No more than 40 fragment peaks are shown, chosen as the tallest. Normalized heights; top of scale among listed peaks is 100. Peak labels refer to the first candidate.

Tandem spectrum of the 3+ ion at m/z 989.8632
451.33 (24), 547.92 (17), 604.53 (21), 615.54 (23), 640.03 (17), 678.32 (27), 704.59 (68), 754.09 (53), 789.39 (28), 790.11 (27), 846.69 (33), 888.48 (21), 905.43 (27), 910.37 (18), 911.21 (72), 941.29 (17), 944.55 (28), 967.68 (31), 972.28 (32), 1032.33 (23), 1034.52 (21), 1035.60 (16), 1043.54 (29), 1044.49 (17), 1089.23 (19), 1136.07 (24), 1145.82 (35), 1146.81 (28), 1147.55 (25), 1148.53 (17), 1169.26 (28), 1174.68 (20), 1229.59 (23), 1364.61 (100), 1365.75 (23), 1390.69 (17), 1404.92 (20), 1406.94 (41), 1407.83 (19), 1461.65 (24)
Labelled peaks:
ion	m/z
y6	678.32
y8 +NL	905.43
y9 +E	1034.52
y10 +I	1147.55
y12 +NE	1390.69
y13 +A	1461.65
b4^2+	547.92
b5^2+ +I	604.53
b6^2+ +A	640.03
b7^2+ +E	704.59
b8^2+ +V	754.09
b9^2+ +A	789.39
b10^2+ +N	846.69
b11^2+ +E	911.21
b12^2+ +I	967.68
b13^2+ +E	1032.33
b14^2+ +N	1089.23
b15^2+ +L	1145.82
y8-NH3	888.48
y9 isotope	1035.60
y10 isotope	1148.53
Rank 1: (+304.21)-LK(+304.21)DEIAEVANEIENLGSTEER
P(correct): 99%
Other contenders: -
Calculated mass: 2966.5694 Da; Cleavages seen: 12 of 20; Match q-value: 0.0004; Protein match: Cytohesin-1 (CYTH1, Q15438); Residues: 37-57; Order not fixed by the main ion series: L1-E4, G16-R21

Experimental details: Source species: Homo sapiens. Sample details: material: retina (macular punch inferior to fovea); mixed in multiplex: post-mortem interval 12 h and 18 h, 7 donors; fraction: high pH fraction 26% acetonitrile. For digestion, trypsin was used. Note that the data were acquired on Orbitrap Eclipse with CID fragmentation. Fragments were measured at unit resolution, so match them within 0.5 m/z.